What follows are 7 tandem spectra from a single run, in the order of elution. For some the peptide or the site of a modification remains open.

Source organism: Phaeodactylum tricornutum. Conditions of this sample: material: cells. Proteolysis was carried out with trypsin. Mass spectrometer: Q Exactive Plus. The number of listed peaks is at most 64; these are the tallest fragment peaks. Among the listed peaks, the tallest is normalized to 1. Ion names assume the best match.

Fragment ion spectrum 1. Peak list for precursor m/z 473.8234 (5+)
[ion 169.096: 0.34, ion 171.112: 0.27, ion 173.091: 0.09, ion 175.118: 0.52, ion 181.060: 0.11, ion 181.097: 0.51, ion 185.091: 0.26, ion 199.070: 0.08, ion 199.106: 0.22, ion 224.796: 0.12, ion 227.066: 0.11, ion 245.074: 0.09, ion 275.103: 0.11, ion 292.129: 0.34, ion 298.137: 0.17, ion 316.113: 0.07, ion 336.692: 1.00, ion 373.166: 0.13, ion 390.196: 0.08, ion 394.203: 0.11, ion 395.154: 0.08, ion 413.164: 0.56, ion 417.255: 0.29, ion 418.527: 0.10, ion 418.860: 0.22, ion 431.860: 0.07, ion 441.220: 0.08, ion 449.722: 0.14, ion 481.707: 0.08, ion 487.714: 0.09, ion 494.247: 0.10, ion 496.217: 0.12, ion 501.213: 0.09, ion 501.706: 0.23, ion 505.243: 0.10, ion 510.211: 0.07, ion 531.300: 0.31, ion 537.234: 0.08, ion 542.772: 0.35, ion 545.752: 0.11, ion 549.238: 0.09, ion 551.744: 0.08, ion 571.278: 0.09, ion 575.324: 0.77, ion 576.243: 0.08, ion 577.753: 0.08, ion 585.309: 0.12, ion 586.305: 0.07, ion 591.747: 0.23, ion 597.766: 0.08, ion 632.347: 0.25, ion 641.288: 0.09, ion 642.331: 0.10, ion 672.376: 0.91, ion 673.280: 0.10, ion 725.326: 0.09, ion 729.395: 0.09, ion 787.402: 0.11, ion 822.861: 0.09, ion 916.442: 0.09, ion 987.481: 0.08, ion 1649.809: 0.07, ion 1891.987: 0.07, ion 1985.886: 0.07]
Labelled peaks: internal-PA = 169.096 | internal-PT-CO = 171.112 | y1 = 175.118 | internal-PT-H2O = 181.097 | internal-PT = 199.106 | y7+++ = 224.796 | internal-ED-H2O = 227.066 | internal-ED = 245.074 | b2-NH3 = 275.103 | b2 = 292.129 | internal-PAE = 298.137 | internal-AED = 316.113 | y7++ = 336.692 | y8++ = 394.203 | internal-PAED = 413.164 | y4 = 417.255 | y9-H2O++ = 449.722 | y10++ = 494.247 | b7-H2O++ = 501.213 | b7-NH3++ = 501.706 | b7++ = 510.211 | y11++ = 542.772 | y6 = 575.324 | internal-KH[+57.0215]YV = 585.309 | b8++ = 591.747 | b9++ = 641.288 | y7 = 672.376 | b11++ = 725.326 | y8 = 787.402 | y9 = 916.442 | y10 = 987.481
Peptide: YQEEM[+15.9949]KH[+57.0215]YVPAEDPTGGGKR
Probability: 0.35
Alternatives: YQEE[+57.0215]M[+15.9949]KHYVPAEDPTGGGKR 0.15; YQE[+57.0215]EM[+15.9949]KHYVPAEDPTGGGKR 0.15; none of these 0.35

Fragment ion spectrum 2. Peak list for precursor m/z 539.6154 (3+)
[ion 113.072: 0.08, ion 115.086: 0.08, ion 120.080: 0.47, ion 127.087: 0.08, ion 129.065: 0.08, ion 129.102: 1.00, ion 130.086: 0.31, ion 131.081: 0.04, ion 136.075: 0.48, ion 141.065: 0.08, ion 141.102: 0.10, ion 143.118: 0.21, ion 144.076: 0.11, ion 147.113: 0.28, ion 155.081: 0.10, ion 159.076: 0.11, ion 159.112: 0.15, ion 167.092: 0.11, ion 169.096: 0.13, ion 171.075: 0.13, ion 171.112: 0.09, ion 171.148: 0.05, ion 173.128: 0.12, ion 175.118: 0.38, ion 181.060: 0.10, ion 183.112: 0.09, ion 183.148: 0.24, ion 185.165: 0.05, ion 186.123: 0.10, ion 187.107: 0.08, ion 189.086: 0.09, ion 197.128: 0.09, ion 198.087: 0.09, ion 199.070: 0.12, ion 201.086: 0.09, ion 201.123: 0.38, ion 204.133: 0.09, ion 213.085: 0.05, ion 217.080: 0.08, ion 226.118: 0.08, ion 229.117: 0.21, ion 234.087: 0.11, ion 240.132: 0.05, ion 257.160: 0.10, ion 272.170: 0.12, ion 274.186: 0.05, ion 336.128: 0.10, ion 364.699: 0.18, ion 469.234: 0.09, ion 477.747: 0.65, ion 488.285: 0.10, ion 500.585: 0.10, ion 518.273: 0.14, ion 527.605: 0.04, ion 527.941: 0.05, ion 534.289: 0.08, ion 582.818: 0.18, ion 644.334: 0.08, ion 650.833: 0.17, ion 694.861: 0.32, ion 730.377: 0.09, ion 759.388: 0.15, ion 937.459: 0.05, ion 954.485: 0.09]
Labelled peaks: immonium Y = 136.075 | y1 = 175.118 | a2 = 201.123 | b2 = 229.117 | y2 = 272.170 | y5++ = 364.699 | y7-NH3++ = 469.234 | y7++ = 477.747 | y8++ = 534.289 | y9++ = 582.818 | y10-NH3++ = 650.833 | y11++ = 694.861 | y12++ = 759.388 | y7-NH3 = 937.459 | y7 = 954.485
Peptide: VEAH[+15.9949]PIPEHYRPR
Probability: 0.75
Alternatives: none of these 0.25

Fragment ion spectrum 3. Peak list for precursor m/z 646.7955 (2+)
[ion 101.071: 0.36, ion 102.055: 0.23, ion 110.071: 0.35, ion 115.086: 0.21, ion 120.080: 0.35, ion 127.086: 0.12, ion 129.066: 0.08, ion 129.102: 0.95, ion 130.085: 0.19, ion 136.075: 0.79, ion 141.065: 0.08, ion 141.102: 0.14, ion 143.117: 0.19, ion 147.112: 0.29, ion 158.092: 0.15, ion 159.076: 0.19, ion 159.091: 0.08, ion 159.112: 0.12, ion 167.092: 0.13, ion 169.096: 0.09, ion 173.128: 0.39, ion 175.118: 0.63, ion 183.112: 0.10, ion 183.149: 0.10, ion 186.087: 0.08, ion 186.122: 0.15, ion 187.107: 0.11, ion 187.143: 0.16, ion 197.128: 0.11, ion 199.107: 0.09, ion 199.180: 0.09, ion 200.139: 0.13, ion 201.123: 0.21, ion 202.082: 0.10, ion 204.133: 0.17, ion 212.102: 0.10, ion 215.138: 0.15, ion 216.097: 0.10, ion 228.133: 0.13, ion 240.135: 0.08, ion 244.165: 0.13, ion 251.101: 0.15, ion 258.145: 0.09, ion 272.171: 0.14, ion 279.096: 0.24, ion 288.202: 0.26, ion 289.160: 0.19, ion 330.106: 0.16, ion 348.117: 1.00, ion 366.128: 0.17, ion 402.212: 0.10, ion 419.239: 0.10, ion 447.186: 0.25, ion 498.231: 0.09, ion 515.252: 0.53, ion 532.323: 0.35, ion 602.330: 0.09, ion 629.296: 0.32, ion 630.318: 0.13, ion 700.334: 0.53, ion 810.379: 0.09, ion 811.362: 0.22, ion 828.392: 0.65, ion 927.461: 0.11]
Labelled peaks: immonium Q = 101.071 | immonium E = 102.055 | immonium Y = 136.075 | y1-NH3 = 158.092 | internal-SV-CO = 159.112 | internal-SV-H2O = 169.096 | y1 = 175.118 | internal-AN = 186.087 | internal-SV = 187.107 | internal-VQ-CO = 200.139 | internal-NP = 212.102 | internal-VQ = 228.133 | a2 = 251.101 | b2 = 279.096 | y3 = 289.160 | b3-H2O = 348.117 | b3 = 366.128 | b4-H2O = 447.186 | y5-NH3 = 498.231 | y5 = 515.252 | y6 = 629.296 | y7 = 700.334 | y8-H2O = 810.379 | y8-NH3 = 811.362 | y8 = 828.392 | y9 = 927.461
Peptide: [+27.9949]-SYSVQANPEGGR
Probability: 0.80
Alternatives: none of these 0.20

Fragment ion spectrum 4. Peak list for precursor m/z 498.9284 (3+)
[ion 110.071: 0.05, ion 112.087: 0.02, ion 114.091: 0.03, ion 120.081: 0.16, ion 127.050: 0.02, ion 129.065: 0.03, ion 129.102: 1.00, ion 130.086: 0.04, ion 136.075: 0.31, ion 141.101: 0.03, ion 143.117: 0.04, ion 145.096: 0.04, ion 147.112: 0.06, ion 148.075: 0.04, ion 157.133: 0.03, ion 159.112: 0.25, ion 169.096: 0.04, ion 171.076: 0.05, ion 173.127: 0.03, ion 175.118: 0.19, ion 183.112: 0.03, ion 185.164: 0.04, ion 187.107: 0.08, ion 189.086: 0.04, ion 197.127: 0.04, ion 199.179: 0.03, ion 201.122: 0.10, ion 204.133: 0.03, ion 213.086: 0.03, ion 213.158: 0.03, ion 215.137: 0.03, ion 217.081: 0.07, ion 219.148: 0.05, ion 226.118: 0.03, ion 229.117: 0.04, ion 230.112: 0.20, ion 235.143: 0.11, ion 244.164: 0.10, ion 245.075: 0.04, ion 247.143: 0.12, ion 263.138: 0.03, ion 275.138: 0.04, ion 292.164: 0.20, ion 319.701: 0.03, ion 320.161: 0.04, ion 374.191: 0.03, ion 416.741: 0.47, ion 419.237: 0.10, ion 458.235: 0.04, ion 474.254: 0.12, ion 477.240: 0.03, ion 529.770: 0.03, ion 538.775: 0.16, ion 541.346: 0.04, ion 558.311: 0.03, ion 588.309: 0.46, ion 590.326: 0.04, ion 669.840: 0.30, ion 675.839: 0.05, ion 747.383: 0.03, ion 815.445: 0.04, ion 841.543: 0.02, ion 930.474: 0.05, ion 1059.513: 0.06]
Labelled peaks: immonium R-NH3 = 112.087 | immonium F = 120.081 | a1 = 129.102 | immonium Y = 136.075 | internal-SL-CO = 173.127 | y1 = 175.118 | internal-SL-H2O = 183.112 | internal-SL = 201.122 | internal-ED-CO = 217.081 | internal-VE = 229.117 | internal-YV-CO = 235.143 | internal-ED = 245.075 | internal-YV = 263.138 | a2 = 292.164 | b2 = 320.161 | y7++ = 416.741 | y3 = 419.237 | y8++ = 474.254 | b9++ = 538.775 | y4-NH3 = 558.311 | y10++ = 588.309 | y11++ = 669.840 | y7-NH3 = 815.445 | y8-NH3 = 930.474 | b9-NH3 = 1059.513
Peptide: [+57.0215]-VYVEDGSLRPFR
Probability: 0.85
Alternatives: none of these 0.15

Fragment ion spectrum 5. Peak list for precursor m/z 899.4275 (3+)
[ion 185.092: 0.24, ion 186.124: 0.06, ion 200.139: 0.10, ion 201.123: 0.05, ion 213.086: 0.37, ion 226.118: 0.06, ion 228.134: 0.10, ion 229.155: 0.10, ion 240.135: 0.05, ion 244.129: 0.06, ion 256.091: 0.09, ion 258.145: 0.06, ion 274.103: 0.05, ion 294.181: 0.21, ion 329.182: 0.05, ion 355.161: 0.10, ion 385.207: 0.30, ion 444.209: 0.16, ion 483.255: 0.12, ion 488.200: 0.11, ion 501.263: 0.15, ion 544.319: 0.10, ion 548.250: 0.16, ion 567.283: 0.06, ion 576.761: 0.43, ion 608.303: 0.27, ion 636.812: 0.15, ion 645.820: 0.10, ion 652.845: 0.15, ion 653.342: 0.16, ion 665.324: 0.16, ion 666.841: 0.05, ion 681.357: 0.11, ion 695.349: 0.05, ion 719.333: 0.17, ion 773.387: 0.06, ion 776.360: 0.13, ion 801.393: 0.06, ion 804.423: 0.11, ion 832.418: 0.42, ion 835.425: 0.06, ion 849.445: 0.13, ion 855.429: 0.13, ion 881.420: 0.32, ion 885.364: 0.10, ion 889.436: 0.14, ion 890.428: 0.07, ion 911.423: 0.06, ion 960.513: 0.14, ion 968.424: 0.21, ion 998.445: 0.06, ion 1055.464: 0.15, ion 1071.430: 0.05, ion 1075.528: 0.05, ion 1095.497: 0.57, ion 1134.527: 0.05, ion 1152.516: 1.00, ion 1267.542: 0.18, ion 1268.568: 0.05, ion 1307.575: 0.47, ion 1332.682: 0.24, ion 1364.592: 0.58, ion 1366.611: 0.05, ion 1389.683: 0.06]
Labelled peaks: internal-PS = 185.092 | b2 = 200.139 | internal-TV = 201.123 | internal-PD = 213.086 | internal-GTV-H2O = 240.135 | internal-KD = 244.129 | internal-TD[+57.0215]-H2O = 256.091 | internal-GTV = 258.145 | internal-TD[+57.0215] = 274.103 | y2 = 294.181 | b3 = 329.182 | b4 = 444.209 | y10++ = 576.761 | y5 = 608.303 | b12++ = 666.841 | b6 = 719.333 | a7 = 804.423 | b7 = 832.418 | b8 = 960.513 | y8 = 968.424 | y9 = 1055.464 | y10 = 1152.516 | y11 = 1267.542 | b12 = 1332.682 | y12 = 1364.592
Peptide: KAEDQFLKDGTVPDPSSTD[+57.0215]NAEFK
Probability: 0.25
Alternatives: KAEDQFLKDGTVPDPSSTDNAE[+57.0215]FK 0.25; KAEDQFLKDGTVPD[+57.0215]PSSTDNAEFK 0.20; none of these 0.30

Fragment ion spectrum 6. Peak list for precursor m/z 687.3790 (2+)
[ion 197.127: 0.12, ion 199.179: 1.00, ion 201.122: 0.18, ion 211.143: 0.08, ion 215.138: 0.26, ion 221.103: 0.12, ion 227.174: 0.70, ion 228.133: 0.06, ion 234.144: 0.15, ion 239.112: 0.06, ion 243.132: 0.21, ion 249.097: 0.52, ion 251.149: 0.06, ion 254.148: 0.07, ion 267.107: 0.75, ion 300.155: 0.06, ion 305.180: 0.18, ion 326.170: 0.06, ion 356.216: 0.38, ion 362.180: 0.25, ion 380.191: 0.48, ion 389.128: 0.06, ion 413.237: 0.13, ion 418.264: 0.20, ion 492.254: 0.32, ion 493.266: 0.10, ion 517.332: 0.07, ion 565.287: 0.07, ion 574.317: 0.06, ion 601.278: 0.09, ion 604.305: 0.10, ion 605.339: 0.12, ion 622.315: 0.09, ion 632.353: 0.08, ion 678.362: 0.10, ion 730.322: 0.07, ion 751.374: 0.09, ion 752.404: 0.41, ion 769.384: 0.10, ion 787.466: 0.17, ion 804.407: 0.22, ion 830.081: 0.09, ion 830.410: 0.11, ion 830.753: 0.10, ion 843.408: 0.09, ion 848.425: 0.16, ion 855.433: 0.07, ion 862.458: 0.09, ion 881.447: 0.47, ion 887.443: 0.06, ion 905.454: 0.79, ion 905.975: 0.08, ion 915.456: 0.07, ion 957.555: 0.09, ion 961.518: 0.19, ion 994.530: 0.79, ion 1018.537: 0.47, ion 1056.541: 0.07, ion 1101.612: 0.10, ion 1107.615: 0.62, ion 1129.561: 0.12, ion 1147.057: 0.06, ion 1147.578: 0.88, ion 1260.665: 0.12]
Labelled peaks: internal-IT-H2O = 197.127 | a2 = 199.179 | internal-IT = 215.138 | b2 = 227.174 | y2 = 234.144 | internal-LE = 243.132 | y3 = 305.180 | b3 = 356.216 | internal-TD[+57.0215]D = 389.128 | y4 = 418.264 | y5 = 517.332 | y10-H2O++ = 565.287 | y11-NH3++ = 622.315 | y6 = 632.353 | y7 = 804.407 | y8-H2O = 887.443 | y8 = 905.454 | y9 = 1018.537 | y10-H2O = 1129.561 | y10 = 1147.578 | y11 = 1260.665
Peptide: ILEITD[+57.0215]DVLASK
Probability: 0.65
Alternatives: ILEITDD[+57.0215]VLASK 0.10; none of these 0.25

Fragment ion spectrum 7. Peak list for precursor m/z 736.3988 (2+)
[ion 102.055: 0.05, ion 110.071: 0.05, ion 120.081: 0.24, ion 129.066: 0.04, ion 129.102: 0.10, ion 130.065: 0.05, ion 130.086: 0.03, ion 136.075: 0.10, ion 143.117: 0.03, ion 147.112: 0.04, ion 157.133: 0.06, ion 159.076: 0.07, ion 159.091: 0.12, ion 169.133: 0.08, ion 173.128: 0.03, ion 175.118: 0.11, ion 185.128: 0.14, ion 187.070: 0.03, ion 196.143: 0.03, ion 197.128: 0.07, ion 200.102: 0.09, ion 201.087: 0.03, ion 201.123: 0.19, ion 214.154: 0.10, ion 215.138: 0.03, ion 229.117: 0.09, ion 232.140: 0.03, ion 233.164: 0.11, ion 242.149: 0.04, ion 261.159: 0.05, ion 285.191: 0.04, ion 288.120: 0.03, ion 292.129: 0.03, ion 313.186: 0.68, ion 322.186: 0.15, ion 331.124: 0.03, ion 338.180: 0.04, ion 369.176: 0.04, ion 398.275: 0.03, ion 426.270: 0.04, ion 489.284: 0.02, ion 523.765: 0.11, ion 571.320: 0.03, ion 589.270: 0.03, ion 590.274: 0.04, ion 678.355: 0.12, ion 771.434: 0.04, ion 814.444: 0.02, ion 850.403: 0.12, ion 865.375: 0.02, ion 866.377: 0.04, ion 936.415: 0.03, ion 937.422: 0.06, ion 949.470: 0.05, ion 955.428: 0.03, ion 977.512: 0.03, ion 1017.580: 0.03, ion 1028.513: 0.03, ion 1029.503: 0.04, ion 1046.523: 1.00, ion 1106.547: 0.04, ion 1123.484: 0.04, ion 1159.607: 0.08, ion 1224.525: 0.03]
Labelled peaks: immonium F = 120.081 | a2 = 157.133 | internal-PV-CO = 169.133 | y1 = 175.118 | b2 = 185.128 | internal-PV = 197.128 | internal-AQ = 200.102 | internal-QI-CO = 214.154 | y2 = 232.140 | internal-FL-CO = 233.164 | internal-QI = 242.149 | internal-FL = 261.159 | a3 = 285.191 | b3 = 313.186 | internal-PVGD = 369.176 | a4 = 398.275 | b4 = 426.270 | y9++ = 523.765 | y5 = 678.355 | y7 = 850.403 | y8 = 949.470 | y9-H2O = 1028.513 | y9-NH3 = 1029.503 | y9 = 1046.523 | y10 = 1159.607
Peptide: IAQIPVGDE[+57.0215]FLGR
Probability: 0.70
Alternatives: none of these 0.30